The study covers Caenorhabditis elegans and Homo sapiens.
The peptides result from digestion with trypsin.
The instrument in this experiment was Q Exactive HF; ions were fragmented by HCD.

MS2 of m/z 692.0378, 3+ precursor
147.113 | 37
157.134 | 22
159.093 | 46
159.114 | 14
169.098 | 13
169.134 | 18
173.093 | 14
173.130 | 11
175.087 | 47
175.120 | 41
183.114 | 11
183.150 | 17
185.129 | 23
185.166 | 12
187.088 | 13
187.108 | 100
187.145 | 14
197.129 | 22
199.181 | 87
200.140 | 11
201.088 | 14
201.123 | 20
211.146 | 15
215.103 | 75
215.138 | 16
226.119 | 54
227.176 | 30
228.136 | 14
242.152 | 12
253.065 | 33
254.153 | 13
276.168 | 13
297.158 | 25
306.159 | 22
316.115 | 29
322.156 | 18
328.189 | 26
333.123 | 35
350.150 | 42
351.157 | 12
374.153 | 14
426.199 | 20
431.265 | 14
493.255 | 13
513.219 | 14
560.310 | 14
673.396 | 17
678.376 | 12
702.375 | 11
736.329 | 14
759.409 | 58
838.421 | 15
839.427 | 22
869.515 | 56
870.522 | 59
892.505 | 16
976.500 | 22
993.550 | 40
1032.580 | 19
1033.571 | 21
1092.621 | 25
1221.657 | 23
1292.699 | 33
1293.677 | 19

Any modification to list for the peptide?
Yes, the peptide is modified: carbamidomethylation on K15.

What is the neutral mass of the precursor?
2073.092 Da, obtained as 3 × (m/z − 1.00728).

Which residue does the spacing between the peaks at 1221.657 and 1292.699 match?
The residue matching the gap of 71.042 is alanine (A), residue mass 71.037.

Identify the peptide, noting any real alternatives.
DVLASAPQAEVTTLK(cam)NGFR
P(correct): 0.90

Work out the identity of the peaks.
y1 175.120, y4 493.255, y5 678.376, y7 892.505, y8 993.550, y9 1092.621, y10 1221.657, y11 1292.699, y13^2 759.409, b2 215.103, b3 328.189, y12-NH3^2 702.375, a2 187.108, int(APQ) 297.158, int(PQAE) 426.199

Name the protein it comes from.
Cytochrome b-c1 complex subunit 1, mitochondrial (ucr-1, P98080, Caenorhabditis elegans), residues 30 to 48.

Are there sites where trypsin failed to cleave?
No missed cleavages.